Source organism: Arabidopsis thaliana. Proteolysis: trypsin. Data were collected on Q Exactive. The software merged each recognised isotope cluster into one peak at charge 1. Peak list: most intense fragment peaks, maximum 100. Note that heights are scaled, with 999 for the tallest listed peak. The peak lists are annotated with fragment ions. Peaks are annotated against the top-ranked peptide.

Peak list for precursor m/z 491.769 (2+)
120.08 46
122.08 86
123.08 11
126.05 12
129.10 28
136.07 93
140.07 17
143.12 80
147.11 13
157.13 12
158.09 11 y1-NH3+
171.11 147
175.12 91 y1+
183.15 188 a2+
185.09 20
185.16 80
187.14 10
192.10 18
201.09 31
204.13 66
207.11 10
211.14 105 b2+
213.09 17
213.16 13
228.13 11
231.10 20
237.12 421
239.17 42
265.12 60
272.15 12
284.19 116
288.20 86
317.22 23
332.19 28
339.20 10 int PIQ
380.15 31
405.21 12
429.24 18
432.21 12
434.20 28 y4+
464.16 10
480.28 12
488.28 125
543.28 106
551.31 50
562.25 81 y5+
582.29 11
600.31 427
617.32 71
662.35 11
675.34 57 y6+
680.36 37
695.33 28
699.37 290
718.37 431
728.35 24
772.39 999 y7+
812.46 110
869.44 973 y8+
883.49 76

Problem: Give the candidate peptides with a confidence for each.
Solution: LPPIQSGDR
How sure: secure, 99%

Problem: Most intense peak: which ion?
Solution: Peak at m/z 772.39, assigned y7+: the last 7 residues (PIQSGDR), charge 1+.

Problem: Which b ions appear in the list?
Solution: b2.

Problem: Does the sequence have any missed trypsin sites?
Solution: The peptide contains none.

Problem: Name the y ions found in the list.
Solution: y1, y4, y5, y6, y7 and y8.